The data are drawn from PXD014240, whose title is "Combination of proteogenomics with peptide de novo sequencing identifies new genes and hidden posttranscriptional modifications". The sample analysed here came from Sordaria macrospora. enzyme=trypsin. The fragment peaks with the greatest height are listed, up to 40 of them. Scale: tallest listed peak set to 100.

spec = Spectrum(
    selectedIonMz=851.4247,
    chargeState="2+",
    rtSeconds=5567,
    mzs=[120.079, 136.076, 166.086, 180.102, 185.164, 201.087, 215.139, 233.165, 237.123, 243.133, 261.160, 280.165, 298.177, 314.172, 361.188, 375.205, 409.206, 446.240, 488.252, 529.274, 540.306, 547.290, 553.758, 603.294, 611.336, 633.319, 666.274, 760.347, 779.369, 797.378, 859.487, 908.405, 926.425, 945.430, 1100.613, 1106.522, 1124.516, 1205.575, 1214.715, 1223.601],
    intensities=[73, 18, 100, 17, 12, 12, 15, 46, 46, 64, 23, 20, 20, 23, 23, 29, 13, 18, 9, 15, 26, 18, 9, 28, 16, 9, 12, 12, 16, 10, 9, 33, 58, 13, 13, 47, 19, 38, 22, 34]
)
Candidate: FINATSYEPTVIEAF
Match confidence: firm
Modifications: none | Chemical formula: C80H116N16O25 | Calculated monoisotopic mass: 1700.8298 Da | Precursor error: +3.0 ppm | Matched intensity: 80% | Bond coverage: 10 of 14 | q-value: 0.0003 | Organism: Sordaria macrospora | Cleavage: one end was not made by the enzyme | Order not fixed by the main ion series: F1-I2, S6-Y7, P9-T10, I12-E13
Annotation: 120.079 imm. F, 136.076 imm. Y, 166.086 y1, 201.087 internal EA, 215.139 internal IE-CO, 233.165 a2, 237.123 y2, 243.133 internal IE, 261.160 b2, 280.165 internal PTV-H2O, 298.177 internal PTV, 314.172 internal IEA, 375.205 b3, 446.240 b4, 529.274 b5-H2O, 540.306 internal PTVIE, 547.290 b5, 611.336 internal PTVIEA, 779.369 b7-H2O, 797.378 b7, 908.405 b8-H2O, 926.425 b8, 1106.522 b10-H2O, 1124.516 b10, 1205.575 b11-H2O, 1223.601 b11